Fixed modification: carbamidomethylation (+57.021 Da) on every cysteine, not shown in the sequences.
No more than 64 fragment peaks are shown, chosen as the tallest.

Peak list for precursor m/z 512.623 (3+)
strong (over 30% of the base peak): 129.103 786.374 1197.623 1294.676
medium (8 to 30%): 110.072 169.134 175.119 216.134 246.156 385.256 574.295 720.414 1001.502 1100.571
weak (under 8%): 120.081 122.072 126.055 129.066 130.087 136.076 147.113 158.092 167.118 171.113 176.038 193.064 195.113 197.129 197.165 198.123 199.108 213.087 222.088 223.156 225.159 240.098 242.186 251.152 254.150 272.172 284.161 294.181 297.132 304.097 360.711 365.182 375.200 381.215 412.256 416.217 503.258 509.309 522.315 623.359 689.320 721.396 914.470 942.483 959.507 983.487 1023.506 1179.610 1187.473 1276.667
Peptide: LKPPVSKPDAQEAR
Match confidence: confident
Mods: none; Share of listed intensity explained: 56%; Bond coverage: 12 of 13; Specificity: one end was not made by the enzyme
Peak labels: y_1 at 175.119 | y_2 at 246.156 | y_3 at 375.200 | y_4 at 503.258 | y_5 at 574.295 | y_6 at 689.320 | y_7 at 786.374 | y_8 at 914.470 | y_9 at 1001.502 | y_10 at 1100.571 | y_11 at 1197.623 | y_12 at 1294.676 | b_2 at 242.186 | y_1-NH3 at 158.092 | y_9-H2O at 983.487 | y_11-H2O at 1179.610 | y_12-H2O at 1276.667 | b_2-NH3 at 225.159 | int PP-CO at 167.118 | int PV-CO at 169.134 | int PP at 195.113 | int PV at 197.129 | int SK-H2O at 198.123 | int PD at 213.087 | int SK at 216.134 | int PVS at 284.161 | int PPV at 294.181 | int PPVS at 381.215 | int PVSK at 412.256 | int PPVSK at 509.309

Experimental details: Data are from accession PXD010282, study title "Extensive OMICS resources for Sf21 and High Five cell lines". Species in the dataset: Spodoptera frugiperda and Trichoplusia ni. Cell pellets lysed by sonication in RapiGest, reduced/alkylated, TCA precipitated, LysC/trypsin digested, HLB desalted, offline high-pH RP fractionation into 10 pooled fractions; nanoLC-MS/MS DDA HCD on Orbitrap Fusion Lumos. Sample details: strain: Sf21; material: cells; extract: tryptic peptides, high pH reversed-phase prefractionated; method: MaxQuant Andromeda peak list, HCD FTMS. Protease used: trypsin. Charge deconvolution was applied to those fragments whose charge was readable.